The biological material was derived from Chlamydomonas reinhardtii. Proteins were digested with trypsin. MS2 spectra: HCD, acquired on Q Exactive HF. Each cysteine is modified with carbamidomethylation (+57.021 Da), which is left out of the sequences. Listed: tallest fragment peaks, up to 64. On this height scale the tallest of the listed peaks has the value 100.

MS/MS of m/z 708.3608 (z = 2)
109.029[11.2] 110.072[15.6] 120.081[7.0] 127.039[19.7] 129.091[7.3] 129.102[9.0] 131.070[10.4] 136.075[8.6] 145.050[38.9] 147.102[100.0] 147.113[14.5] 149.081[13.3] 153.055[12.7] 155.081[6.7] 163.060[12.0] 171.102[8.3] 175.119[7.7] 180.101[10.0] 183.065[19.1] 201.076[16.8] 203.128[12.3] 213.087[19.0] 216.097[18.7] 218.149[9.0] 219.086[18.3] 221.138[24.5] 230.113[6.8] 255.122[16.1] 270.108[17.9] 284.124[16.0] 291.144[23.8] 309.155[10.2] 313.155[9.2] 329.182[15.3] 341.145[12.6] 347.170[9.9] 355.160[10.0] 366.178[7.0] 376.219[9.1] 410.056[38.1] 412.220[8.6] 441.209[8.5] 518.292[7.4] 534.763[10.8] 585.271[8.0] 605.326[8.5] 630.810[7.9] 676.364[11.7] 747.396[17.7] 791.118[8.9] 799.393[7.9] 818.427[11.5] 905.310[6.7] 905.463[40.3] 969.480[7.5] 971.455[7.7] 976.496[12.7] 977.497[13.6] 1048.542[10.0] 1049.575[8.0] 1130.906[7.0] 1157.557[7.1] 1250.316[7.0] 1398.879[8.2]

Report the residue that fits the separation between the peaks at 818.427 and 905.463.
Spacing 87.036 -> serine (S), residue mass 87.032.

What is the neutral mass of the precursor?
Take the m/z, subtract 1.00728, multiply what remains by 2, and you get 1414.707 Da.

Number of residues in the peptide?
Residues: 17.

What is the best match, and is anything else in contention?
1. VGPDAASAAASAASAAK, confident

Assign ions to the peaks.
a2 (129.102), y1 (147.113), y2 (218.149), y4 (376.219), y6 (518.292), y7 (605.326), y8 (676.364), y9 (747.396), y10 (818.427), y11 (905.463), b12 (969.480), y12 (976.496), y12 13C (977.497)

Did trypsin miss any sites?
There are none.